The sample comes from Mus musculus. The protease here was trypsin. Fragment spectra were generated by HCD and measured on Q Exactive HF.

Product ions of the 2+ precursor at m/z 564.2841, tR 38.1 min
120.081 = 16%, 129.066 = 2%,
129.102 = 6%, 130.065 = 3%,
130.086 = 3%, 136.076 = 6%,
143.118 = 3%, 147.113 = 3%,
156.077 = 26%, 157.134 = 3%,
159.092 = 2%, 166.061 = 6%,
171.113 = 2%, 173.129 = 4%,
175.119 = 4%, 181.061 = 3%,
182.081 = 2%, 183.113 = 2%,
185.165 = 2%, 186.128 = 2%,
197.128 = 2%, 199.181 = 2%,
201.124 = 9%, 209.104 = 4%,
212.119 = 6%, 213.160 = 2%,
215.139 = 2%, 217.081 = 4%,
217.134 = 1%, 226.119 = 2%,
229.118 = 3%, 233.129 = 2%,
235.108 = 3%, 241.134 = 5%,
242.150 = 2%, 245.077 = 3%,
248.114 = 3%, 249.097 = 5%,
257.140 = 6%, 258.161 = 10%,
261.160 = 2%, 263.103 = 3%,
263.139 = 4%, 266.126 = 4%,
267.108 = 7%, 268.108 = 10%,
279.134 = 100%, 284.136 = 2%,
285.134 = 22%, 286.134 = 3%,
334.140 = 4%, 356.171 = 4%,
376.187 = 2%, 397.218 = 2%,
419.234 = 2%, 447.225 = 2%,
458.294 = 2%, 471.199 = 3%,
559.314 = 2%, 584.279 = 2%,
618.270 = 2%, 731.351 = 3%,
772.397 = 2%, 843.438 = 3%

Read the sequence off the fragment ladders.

Charge 2+ and m/z 564.2841 put the neutral mass of the precursor at 1126.554 Da.

y series, C-terminal residue first, counted from water plus a proton (19.018):
y1 156.077: +137.059 = H
y2 284.136: +128.059 = Q
y3 397.218: +113.082 = L/I
y 772.397: +375.179 = an unresolved gap
y 843.438: +71.041 = A
How far from the last y ion to MH+? 284.12 = a gap that fits F + H (order open)

We read the b series from the N-terminus, starting from a proton (1.007):
b2 285.134: +284.127 = a gap that fits F + H (order open)
b3 356.171: +71.037 = A
b4 471.199: +115.028 = D
b5 618.270: +147.071 = F
b6 731.351: +113.081 = L/I
MH+ - H2O - last b ion: 378.20 = an unresolved gap

Together the steps give [gap 284.127]ADFLLQH, with each open stretch written as its mass. L = Leu or Ile.

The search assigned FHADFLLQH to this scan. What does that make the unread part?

The gap of 284.127 is FH, calculated 284.127.
Whole peptide: calculated 1126.556 Da, measured 1126.554.

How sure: high, 99%
Explained peaks: Imm-F (120.081), y1 (156.077), a2 (257.140), y2-18 (266.126), y2-17 (267.108), y2 (284.136), b2 (285.134), int(ADF) (334.140), b3 (356.171), int(DFL) (376.187), y3 (397.218), int(ADFL) (447.225), b4 (471.199), b5 (618.270), b6 (731.351), y6 (772.397), y7 (843.438)